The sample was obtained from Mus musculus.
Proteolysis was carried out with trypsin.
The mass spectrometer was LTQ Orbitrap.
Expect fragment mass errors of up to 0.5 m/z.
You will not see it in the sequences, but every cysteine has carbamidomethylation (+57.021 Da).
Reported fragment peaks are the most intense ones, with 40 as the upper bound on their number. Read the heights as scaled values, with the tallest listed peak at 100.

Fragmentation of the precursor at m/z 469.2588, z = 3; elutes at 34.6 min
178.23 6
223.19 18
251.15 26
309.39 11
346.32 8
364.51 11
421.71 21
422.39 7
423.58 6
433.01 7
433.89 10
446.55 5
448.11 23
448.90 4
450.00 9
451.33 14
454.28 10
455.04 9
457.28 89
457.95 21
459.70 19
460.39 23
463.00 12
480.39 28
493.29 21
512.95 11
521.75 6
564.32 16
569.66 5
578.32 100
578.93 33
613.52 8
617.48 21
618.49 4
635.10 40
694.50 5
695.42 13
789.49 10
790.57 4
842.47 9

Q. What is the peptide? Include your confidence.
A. HILEAPQHGLER[Label:13C(6)] (secure)

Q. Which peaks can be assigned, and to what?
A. y4 at 480.39, y5 at 617.48, y5²⁺ at 309.39, y7 at 842.47, y7²⁺ at 421.71, y8²⁺ at 457.28, y9²⁺ at 521.75, y10²⁺ at 578.32, y11²⁺ at 635.10, b2 at 251.15, b4 at 493.29, b5 at 564.32, b7 at 789.49, b11²⁺ at 613.52, y9-H2O²⁺ at 512.95, b3-H2O at 346.32, a2 at 223.19, y6-H2O²⁺ or b3 at 364.51, y5+i at 618.49, b7+i at 790.57

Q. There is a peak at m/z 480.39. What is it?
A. The peak at m/z 480.39 belongs to y4, i.e. the last 4 residues (GLER), charge 1+.